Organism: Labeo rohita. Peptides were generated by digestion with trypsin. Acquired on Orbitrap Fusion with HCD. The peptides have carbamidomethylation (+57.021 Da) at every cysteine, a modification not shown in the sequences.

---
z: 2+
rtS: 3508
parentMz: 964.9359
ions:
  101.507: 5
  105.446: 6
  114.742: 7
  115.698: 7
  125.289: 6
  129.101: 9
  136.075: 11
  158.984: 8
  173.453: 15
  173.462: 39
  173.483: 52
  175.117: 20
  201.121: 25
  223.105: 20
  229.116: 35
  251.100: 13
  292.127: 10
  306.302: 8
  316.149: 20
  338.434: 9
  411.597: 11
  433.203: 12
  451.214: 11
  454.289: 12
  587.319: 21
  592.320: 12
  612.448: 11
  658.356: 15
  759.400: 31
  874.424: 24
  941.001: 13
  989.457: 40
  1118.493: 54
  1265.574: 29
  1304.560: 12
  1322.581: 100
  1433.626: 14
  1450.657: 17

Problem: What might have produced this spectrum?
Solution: VESYQGFEDDTAANNIR, high, 99%

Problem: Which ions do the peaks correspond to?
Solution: 136.08 immonium Y | 175.12 y1 | 201.12 a2 | 223.11 int SY-CO | 229.12 b2 | 251.10 int SY | 292.13 int YQ | 316.15 b3 | 587.32 y5 | 658.36 y6 | 759.40 y7 | 874.42 y8 | 989.46 y9 | 1118.49 y10 | 1265.57 y11 | 1304.56 y12-H2O | 1322.58 y12 | 1433.63 y13-NH3 | 1450.66 y13